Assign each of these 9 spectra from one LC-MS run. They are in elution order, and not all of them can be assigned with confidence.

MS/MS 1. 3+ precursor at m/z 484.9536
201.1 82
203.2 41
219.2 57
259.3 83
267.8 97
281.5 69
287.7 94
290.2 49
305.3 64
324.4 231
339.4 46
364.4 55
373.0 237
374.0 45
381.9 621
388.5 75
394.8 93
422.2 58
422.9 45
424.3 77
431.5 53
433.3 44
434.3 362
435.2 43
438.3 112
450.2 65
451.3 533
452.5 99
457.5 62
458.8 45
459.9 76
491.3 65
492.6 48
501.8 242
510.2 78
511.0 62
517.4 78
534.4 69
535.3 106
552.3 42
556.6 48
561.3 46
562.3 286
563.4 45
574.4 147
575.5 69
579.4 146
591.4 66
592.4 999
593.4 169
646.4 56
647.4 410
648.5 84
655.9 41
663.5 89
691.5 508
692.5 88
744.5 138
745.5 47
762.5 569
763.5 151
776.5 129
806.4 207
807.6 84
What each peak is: y1 +K[+304.2054] 451.3; y2 +T[-18.0106] 534.4; y2^2+ 267.8; y3 +L 647.4; y3^2+ 324.4; y4 +D 762.5; y4^2+ 381.9; y5^2+ +V 431.5; y6^2+ +G 459.9; b1 +[+304.2054]-E 434.3; b2 +T 535.3; b3 +G 592.4; b4 +V 691.5; b5 +D 806.4; y1-18 433.3; b3-18 574.4; b5-18^2+ 394.8; b1 isotope 435.2; y1 isotope 452.5; b3-18 isotope 575.5; b3 isotope 593.4; y3 isotope 648.5; b4 isotope 692.5; y4 isotope 763.5; b5 isotope 807.6
Sequences that fit:
1. [+304.2054]-ETGVDLT[-18.0106]K[+304.2054]	high, 85%
Modifications: an iTRAQ 8-plex tag on the N-terminus, dehydration on T7 and an iTRAQ 8-plex tag on K8; Mass error: -3.8 ppm; Order not shown by the fragments: none

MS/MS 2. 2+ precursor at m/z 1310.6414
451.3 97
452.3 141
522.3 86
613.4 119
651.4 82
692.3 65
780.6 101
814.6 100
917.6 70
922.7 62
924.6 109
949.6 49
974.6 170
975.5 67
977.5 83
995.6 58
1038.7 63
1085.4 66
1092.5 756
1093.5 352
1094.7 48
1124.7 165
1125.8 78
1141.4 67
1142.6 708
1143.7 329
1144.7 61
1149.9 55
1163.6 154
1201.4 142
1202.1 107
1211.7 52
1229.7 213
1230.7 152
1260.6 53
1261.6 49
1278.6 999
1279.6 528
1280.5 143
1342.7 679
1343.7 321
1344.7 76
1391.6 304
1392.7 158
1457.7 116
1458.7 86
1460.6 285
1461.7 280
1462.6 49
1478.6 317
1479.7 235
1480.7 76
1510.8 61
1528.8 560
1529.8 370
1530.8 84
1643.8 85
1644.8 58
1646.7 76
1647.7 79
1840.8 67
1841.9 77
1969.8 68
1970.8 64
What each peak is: y1 +K[+304.2054] 451.3; y2 +A 522.3; y3 +E 651.4; y4 +E 780.6; y5 +H 917.6; y6 +G 974.6; y8 +PA 1142.6; y9 +S 1229.7; y10 +L 1342.7; y11 +D 1457.7; y12 +A 1528.8; y13 +D 1643.8; b1 +[+304.2054]-F 452.3; b4 +SGW[+31.9898] 814.6; b5 +Y 977.5; b6 +D 1092.5; b7 +A 1163.6; b8 +D 1278.6; b9 +L 1391.6; b10 +S 1478.6; b12 +PA 1646.7; b14 +GH 1840.8; b15 +E 1969.8; y9-18 1211.7; y12-18 1510.8; b8-18 1260.6; b10-18 1460.6; a5 949.6; y6 isotope 975.5; b6 isotope 1093.5; y8 isotope 1143.7; y9 isotope 1230.7; b8-18 isotope 1261.6; b8 isotope 1279.6; y10 isotope 1343.7; b9 isotope 1392.7; y11 isotope 1458.7; b10-18 isotope 1461.7; b10 isotope 1479.7; y12 isotope 1529.8; y13 isotope 1644.8; b12 isotope 1647.7; b14 isotope 1841.9; b15 isotope 1970.8
Sequences that fit:
1. [+304.2054]-FSGW[+31.9898]YDADLSPAGHEEAK[+304.2054]	high, 85%
Modifications: an iTRAQ 8-plex tag on the N-terminus, dioxidation on W4 and an iTRAQ 8-plex tag on K18; Mass error: -0.8 ppm; Order not shown by the fragments: S2-W4, P11-A12

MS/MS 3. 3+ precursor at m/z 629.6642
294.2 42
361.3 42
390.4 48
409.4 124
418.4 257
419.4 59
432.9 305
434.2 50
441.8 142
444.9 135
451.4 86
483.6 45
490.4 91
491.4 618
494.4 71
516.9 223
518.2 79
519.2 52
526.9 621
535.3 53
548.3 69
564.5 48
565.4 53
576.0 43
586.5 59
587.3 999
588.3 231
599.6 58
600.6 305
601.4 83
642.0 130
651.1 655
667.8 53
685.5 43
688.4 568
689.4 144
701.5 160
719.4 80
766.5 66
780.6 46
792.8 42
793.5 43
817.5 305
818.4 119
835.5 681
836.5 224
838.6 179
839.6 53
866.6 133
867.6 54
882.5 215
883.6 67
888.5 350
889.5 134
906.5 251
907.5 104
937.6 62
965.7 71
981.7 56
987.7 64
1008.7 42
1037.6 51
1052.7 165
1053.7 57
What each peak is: y3 +GER 361.3; y4 +E 490.4; y5 +P 587.3; y5^2+ 294.2; y6 +T 688.4; y7 +F 835.5; y8 +A 906.5; b4 719.4; b5 +Y 882.5; b5^2+ 441.8; b6 +V 981.7; b7 +A 1052.7; b7^2+ 526.9; b8^2+ +F 600.6; b9^2+ +T 651.1; y7-18^2+ 409.4; y8-18^2+ 444.9; b4-18 701.5; b9-18^2+ 642.0; a1 390.4; a2 491.4; b1 or y7^2+ 418.4; y5 isotope 588.3; y6 isotope 689.4; y7 isotope 836.5; b5 isotope 883.6; y8 isotope 907.5; b7 isotope 1053.7
Sequences that fit:
1. [+304.2054]-ITP[+15.9949]SYVAFTPEGER	moderate, 65%

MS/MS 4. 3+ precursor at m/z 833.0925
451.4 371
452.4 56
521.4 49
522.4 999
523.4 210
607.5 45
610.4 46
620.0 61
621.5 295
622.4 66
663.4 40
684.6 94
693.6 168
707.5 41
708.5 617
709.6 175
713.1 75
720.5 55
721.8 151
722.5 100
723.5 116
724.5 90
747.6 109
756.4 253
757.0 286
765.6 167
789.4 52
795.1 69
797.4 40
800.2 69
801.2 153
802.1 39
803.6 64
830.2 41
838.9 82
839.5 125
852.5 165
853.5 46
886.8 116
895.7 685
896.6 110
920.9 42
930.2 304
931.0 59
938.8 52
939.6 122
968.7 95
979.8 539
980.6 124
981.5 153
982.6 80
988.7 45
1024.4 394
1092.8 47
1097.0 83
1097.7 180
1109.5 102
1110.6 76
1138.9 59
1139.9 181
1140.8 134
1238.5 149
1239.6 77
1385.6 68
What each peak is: y1 +K[+304.2054] 451.4; y2 +A 522.4; y3 +V 621.5; y4 +S 708.5; y6 +FL 968.7; b2 +[+304.2054]-SW[+31.9898] 610.4; b3 +I 723.5; b4 +E 852.5; b5 +E 981.5; b6 +Q 1109.5; b7 +E 1238.5; b8 +M[+15.9949] 1385.6; b8^2+ 693.6; b9^2+ +G 721.8; b10^2+ +S 765.6; b11^2+ +F 838.9; b12^2+ +L 895.7; b14^2+ +SV 988.7; b15^2+ +A 1024.4; y5-18 803.6; b8-18^2+ 684.6; b10-18^2+ 756.4; b13-18^2+ 930.2; b14-18^2+ 979.8; y1 isotope 452.4; y2 isotope 523.4; y3 isotope 622.4; y4 isotope 709.6; b4 isotope 853.5; b5 isotope 982.6; b6 isotope 1110.6; b7 isotope 1239.6
Sequences that fit:
1. [+304.2054]-SW[+31.9898]IEEQEM[+15.9949]GSFLSVAK[+304.2054]	high, 85%
Modifications: an iTRAQ 8-plex tag on the N-terminus, dioxidation on W2, oxidation on M8 and an iTRAQ 8-plex tag on K16; Mass error: -4.4 ppm; Order not shown by the fragments: S1-W2

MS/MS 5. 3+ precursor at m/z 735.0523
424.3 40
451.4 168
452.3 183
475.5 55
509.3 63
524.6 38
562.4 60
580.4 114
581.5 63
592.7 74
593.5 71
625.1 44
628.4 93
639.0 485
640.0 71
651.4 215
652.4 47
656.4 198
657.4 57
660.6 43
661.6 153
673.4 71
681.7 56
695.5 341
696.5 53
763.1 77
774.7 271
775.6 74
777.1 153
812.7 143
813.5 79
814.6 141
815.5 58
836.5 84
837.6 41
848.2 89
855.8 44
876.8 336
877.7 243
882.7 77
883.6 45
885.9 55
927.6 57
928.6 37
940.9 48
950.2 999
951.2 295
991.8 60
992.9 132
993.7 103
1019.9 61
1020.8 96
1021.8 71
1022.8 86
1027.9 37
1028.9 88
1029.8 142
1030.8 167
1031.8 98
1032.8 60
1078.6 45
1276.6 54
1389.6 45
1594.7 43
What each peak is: y1 +K[+304.2054] 451.4; y2 +E 580.4; y3 +A 651.4; y4 +Y 814.6; y5 +L 927.6; y6 +E[+21.9819] 1078.6; y9^2+ +GSV 661.6; y11^2+ +PE 774.7; y12^2+ +F 848.2; b1 +[+304.2054]-F 452.3; b2 +G 509.3; b3 +F 656.4; b9 1276.6; b9^2+ 639.0; b10 +L 1389.6; b10^2+ 695.5; b11^2+ +Y 777.1; b12^2+ +A 812.7; y2-18 562.4; a1 424.3; a3 628.4; y13^2+ or b13^2+ 876.8; b3 isotope 657.4; y4 isotope 815.5; y5 isotope 928.6
Sequences that fit:
1. [+304.2054]-FGFPEGSVELYAEK[+304.2054] with a sodium ion in place of a proton (+21.982 Da); the site is not settled	high, 90%

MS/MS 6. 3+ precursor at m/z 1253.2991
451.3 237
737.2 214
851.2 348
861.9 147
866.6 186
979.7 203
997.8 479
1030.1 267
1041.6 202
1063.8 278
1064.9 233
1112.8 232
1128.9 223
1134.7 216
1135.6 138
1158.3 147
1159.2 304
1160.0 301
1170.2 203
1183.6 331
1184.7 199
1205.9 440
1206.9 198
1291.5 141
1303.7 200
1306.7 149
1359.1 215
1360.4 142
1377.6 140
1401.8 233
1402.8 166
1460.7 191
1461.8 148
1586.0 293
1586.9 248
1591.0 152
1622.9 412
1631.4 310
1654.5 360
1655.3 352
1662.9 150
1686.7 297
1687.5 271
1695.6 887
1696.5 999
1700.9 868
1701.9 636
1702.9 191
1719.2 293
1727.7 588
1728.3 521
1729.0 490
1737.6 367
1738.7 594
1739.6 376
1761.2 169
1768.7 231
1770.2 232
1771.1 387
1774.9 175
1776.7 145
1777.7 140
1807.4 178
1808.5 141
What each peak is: y1 +K[+304.2054] 451.3; y7 1041.6; y8 +A 1112.8; y9 +A 1183.6; y24^2+ 1662.9; b2 +[+304.2054]-EK[+304.2054] 866.6; b3 +L 979.7; b6 +C[+57.0215]YV 1401.8; b7^2+ +A 737.2; b8 +L 1586.0; b9 +D 1700.9; b9^2+ 851.2; b13^2+ 1128.9; b18^2+ 1359.1; b24^2+ 1654.5; y18-18^2+ 1134.7; y19-18^2+ 1170.2; y9 isotope 1184.7; b8 isotope 1586.9; b9 isotope 1701.9
Sequences that fit:
1. [+304.2054]-EK[+304.2054]LC[+57.0215]YVALDFEQEM[+15.9949]ATAASSSSLEK[+304.2054] plus a sodium ion in place of a proton (+21.982 Da), site not determined	high, 90%

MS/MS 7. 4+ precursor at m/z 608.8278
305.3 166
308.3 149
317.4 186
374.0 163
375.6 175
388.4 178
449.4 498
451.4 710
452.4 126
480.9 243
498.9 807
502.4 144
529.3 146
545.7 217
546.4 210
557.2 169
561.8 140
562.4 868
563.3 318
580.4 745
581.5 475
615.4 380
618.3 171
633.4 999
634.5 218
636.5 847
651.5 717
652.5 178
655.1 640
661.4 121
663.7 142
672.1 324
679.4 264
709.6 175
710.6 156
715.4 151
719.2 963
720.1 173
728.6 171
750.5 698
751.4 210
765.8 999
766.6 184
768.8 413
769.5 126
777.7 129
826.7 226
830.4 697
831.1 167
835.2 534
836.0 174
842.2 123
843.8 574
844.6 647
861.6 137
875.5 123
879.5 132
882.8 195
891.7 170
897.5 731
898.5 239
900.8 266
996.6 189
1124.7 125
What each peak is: none made
Sequences that fit: no peptide assigned

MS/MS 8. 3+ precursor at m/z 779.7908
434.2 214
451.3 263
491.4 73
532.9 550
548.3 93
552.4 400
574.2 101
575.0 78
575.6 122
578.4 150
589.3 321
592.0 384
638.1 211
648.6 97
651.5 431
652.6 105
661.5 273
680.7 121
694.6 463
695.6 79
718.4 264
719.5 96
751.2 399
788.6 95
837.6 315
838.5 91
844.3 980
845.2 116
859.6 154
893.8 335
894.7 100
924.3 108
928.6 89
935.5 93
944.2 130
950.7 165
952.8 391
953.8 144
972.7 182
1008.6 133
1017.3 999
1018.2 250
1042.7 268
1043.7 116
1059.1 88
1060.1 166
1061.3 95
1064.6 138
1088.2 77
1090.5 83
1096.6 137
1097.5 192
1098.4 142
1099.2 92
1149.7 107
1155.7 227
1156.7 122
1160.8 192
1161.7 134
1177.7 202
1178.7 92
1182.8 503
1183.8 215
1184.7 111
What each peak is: y1 +K[+304.2054] 451.3; y2 +T 552.4; y3 +V 651.5; y4 +D[+21.9819] 788.6; y5 +A 859.6; y6 +L 972.7; y8 +PL 1182.8; y8^2+ 592.0; y9^2+ +I 648.6; y15^2+ 924.3; y16^2+ +G 952.8; b1 +[+304.2054]-E 434.2; b2 +G 491.4; b3 +G 548.3; b4 +L 661.5; b5 +G 718.4; b7 +PL 928.6; b8 +N 1042.7; b9 +I 1155.7; b9^2+ 578.4; b14^2+ 844.3; b15^2+ +V 893.8; y3 isotope 652.6; b5 isotope 719.5; b8 isotope 1043.7; b9 isotope 1156.7; y8 isotope 1183.8
Sequences that fit:
1. [+304.2054]-EGGLGPLNIPLLADVTK[+304.2054] with a sodium ion in place of a proton (+21.982 Da) (unlocalised)	high, 90%

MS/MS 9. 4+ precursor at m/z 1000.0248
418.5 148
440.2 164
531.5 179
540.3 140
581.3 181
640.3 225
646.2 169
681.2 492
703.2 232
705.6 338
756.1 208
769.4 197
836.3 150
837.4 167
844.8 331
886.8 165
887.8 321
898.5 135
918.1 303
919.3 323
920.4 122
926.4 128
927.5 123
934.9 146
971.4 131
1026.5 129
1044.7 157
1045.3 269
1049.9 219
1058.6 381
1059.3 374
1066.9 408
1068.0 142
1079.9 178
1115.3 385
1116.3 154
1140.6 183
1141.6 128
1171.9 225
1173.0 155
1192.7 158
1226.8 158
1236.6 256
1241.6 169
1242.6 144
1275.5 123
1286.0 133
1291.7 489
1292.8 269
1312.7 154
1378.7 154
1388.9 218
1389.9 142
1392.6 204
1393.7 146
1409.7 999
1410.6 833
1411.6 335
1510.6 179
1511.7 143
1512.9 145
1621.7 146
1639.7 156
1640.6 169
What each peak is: none made
Sequences that fit: not identified

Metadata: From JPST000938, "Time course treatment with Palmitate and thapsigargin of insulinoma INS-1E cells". Sample from Rattus rattus. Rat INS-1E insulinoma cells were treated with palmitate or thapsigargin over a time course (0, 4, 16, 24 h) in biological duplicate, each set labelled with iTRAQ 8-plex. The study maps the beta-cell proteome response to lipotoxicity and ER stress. Experimental condition: material: INS-1E insulinoma cells; strain: INS-1E. Proteins were cut into peptides with trypsin. Mass spectrometer LTQ Orbitrap Velos, fragmentation CID. Expect fragment mass errors of up to 0.5 m/z.